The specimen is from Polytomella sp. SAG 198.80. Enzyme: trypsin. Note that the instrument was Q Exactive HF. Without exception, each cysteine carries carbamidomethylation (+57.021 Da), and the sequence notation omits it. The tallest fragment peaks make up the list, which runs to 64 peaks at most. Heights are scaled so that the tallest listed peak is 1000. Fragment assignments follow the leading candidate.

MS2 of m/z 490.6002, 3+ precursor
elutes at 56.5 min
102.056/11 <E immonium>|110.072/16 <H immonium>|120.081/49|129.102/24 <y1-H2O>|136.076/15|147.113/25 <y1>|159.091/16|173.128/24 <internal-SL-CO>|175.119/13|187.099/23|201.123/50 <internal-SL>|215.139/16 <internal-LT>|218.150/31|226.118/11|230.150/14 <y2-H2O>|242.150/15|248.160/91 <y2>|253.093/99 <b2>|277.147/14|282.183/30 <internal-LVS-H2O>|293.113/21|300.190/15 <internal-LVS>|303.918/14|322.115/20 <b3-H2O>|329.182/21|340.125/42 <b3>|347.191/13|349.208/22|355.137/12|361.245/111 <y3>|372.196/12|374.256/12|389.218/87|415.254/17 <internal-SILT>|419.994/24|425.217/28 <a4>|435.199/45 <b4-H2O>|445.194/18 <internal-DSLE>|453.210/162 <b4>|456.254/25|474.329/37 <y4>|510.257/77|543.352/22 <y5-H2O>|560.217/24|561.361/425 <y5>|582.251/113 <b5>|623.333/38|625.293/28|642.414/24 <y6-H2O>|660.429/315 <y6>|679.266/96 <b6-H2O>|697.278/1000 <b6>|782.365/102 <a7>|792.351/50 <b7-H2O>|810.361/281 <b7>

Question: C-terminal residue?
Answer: K, lysine.

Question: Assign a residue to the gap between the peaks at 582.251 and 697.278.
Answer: Spacing 115.027 -> aspartate (D), residue mass 115.027.

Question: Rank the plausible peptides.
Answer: HDSLEDLVSILTK, 99%

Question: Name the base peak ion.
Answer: The signal at m/z 697.278 corresponds to b6, namely the first 6 residues (HDSLED), charge 1+.

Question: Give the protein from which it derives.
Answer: W2 domain-containing protein (PPAR00522_LOCUS14831, A0A7S0V4U6, Polytomella parva), residues 233 to 245; the same sequence is also encoded elsewhere (other genes: 1).

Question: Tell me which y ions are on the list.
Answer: y1, y2, y3, y4, y5 and y6.

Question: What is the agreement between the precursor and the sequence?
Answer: +1.0 ppm, based on a calculated m/z of 490.5997.